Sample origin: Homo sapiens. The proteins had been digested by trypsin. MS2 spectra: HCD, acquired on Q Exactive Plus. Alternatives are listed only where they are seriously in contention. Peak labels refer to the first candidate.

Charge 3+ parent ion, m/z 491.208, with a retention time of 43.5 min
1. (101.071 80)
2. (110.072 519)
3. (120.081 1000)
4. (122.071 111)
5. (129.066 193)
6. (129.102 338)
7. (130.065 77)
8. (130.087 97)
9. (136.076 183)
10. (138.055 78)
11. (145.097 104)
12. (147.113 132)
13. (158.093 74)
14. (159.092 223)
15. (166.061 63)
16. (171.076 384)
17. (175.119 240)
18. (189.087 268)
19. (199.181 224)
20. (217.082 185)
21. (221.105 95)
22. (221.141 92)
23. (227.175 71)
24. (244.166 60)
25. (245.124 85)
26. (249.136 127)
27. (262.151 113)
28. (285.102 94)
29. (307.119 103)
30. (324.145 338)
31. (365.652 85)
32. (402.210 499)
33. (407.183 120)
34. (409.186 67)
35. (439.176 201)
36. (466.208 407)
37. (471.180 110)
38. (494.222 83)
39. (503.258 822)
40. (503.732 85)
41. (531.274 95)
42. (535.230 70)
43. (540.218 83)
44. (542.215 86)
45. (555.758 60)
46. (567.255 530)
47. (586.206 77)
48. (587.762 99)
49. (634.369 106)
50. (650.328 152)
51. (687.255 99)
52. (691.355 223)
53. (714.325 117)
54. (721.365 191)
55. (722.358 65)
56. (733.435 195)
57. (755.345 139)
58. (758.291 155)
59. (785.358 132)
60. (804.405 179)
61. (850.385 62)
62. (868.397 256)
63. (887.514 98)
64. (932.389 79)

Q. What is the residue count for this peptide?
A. Number of residues: 12.

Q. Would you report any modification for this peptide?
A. Yes, it bears oxidation on M5 and oxidation on M10.

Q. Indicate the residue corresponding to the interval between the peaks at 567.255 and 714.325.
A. gap=147.070; residue=phenylalanine (F); residue mass=147.068

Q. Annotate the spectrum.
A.
y1 175.12
y2 262.15
y3 409.19
y4 466.21
y5 567.26
y6 714.33
y7 785.36
y8 932.39
y9²⁺ 535.23
b2 217.08
b4 540.22
b5 687.26
b6 758.29
y1-NH3 158.09
y2-NH3 245.12
y4-CH4SO 402.21
y5-CH4SO 503.26
y6-CH4SO 650.33
y7-CH4SO 721.37
y8-CH4SO 868.40
a2 189.09
internal WHM(+15.99) 471.18
internal WHM(+15.99)A 542.22
internal DWHM(+15.99) 586.21
H immonium 110.07
F immonium 120.08
W immonium 159.09

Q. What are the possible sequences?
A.
#1 TDWHM(+15.99)AFTGM(+15.99)SR	very strong

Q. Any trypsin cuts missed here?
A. Missed sites: 0.